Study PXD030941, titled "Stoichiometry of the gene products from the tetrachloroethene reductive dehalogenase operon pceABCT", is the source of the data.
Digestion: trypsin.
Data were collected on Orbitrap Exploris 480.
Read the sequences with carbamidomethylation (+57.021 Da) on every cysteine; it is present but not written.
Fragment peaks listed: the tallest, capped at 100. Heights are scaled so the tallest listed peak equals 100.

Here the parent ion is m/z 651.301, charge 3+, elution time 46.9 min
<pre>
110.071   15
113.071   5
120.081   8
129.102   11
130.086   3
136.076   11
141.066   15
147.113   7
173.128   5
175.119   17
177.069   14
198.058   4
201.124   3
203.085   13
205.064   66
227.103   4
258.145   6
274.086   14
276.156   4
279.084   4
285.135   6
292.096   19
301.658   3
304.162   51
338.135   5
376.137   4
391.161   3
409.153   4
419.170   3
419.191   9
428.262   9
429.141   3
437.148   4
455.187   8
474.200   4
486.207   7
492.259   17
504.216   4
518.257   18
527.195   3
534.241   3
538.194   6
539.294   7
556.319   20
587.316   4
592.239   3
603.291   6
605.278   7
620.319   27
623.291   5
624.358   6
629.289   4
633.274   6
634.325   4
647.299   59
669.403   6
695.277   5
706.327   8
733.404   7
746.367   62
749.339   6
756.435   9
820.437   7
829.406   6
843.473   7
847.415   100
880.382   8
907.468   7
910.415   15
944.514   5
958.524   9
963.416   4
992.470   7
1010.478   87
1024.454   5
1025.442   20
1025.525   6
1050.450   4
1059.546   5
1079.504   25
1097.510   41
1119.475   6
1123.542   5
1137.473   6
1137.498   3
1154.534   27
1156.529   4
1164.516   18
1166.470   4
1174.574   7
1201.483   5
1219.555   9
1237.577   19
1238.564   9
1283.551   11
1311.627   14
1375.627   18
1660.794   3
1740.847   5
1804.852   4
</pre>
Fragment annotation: 175.119 y1 | 492.259 y4 | 620.319 y5 | 733.404 y6 | 820.437 y7 | 907.468 y8 | 1123.542 y10 | 1238.564 y11 | 1375.627 y12 | 1660.794 y15 | 1804.852 y17 | 205.064 b2 | 292.096 b3 | 428.262 y4-CH4SO | 556.319 y5-CH4SO | 603.291 y5-NH3 | 669.403 y6-CH4SO | 756.435 y7-CH4SO | 843.473 y8-CH4SO | 944.514 y9-CH4SO | 1059.546 y10-CH4SO | 1174.574 y11-CH4SO | 1311.627 y12-CH4SO | 1740.847 y17-CH4SO | 141.066 b2-CH4SO | 274.086 b3-H2O | 1201.483 b12-H2O | 880.382 b17-H2O++ | 177.069 a2 | 110.071 Imm-H
Putative IDs: {"M[+15.9949]GSSVVHDDTSSIQGM[+15.9949]IR": "99%"}
PTMs: oxidation on M1 and oxidation on M16
Formula: C77H130N24O31S2
Monoisotopic mass: 1950.8775 Da
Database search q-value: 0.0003
Precursor neutral mass: 1950.881 Da